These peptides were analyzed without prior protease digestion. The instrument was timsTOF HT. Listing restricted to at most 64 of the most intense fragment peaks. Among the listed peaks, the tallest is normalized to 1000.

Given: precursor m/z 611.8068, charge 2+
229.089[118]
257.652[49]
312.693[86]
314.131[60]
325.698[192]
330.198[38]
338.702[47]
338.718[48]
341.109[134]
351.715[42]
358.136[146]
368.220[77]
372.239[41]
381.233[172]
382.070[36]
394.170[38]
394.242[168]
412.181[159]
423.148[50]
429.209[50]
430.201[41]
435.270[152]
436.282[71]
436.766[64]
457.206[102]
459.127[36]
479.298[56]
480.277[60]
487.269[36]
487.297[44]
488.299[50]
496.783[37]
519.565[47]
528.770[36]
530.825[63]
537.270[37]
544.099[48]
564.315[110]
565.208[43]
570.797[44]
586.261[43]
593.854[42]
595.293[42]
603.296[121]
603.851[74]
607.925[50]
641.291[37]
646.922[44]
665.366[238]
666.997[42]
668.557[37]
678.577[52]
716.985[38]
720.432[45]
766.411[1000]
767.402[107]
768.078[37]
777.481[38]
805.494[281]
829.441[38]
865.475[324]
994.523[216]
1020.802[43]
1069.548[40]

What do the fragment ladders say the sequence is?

The precursor at m/z 611.8068 with charge 2+ has a neutral mass of 1221.599 Da.

y series, reading in from the C-terminus, initial value water plus a proton (19.018):
y(n) 435.270: +416.252 = unidentified residues
y(n) 564.315: +129.045 = E
y(n) 665.366: +101.051 = T
y(n) 766.411: +101.045 = T
y(n) 865.475: +99.064 = V
y(n) 994.523: +129.048 = E
Final y -> MH+: 228.08 = a gap that could be M + P, or N + N

The b ions, taken from the N-terminus, build up from a proton (1.007):
b2 229.089: +228.082 = a gap that could be M + P, or N + N
b3 358.136: +129.047 = E
b4 457.206: +99.070 = V

That gives {228.082}EVTTE{416.252}; these steps do not settle the rest.

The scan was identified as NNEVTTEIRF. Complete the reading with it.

228.082 = NN (calculated 228.086)
416.252 = IRF (calculated 416.254)
The whole peptide comes to 1221.599 Da, against 1221.599 measured.

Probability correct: 0.99
Marked peaks: 229.089 [b2]; 341.109 [b3-NH3]; 358.136 [b3]; 429.209 [a4]; 435.270 [y3]; 457.206 [b4]; 564.315 [y4]; 603.296 [p-NH3++]; 641.291 [b6-H2O]; 665.366 [y5]; 766.411 [y6]; 865.475 [y7]; 994.523 [y8]